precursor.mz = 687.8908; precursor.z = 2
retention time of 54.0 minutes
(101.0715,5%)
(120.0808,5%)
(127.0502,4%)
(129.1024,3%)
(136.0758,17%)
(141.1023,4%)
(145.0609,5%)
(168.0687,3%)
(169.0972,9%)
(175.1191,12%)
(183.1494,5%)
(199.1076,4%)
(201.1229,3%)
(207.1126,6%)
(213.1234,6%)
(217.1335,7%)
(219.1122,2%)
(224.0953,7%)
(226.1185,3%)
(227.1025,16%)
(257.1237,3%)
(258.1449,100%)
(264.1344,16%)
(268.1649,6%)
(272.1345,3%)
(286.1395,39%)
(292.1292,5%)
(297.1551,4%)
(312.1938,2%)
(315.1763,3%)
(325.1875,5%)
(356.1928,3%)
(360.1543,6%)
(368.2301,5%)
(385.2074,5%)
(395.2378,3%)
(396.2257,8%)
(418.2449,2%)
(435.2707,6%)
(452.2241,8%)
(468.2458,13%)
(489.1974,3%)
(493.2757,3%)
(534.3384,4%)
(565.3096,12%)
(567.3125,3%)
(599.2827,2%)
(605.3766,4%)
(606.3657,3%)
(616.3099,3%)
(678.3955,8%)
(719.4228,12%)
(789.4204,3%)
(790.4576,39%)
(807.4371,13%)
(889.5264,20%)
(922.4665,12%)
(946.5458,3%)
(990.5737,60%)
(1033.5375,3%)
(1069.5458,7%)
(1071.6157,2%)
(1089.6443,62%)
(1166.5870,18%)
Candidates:
* [Carbamidomethyl]-DIVTVANAVFLR (confidence 0.55)
* D[Carbamidomethyl]IVTVANAVFLR (confidence 0.10)
Assignments (first sequence): 175.1191 is y1; 435.2707 is y3; 534.3384 is y4; 605.3766 is y5; 719.4228 is y6; 790.4576 is y7; 889.5264 is y8; 990.5737 is y9; 1089.6443 is y10; 286.1395 is b2; 385.2074 is b3; 418.2449 is y3-NH3; 468.2458 is b4-H2O; 567.3125 is b5-H2O; 145.0609 is a1; 258.1449 is a2; 201.1229 is int VT; 257.1237 is int ANA; 356.1928 is int VANA; 120.0808 is Imm-F

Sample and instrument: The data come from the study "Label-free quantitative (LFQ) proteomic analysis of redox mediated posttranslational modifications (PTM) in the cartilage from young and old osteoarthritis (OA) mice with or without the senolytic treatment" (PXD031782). The analysed material came from Mus musculus. The sample: strain: C57BL/6; material: knee joint cartilage; health: osteoarthritis (anterior cruciate ligament transection). Enzymatic digestion was performed using trypsin. MS instrument: Q Exactive HF.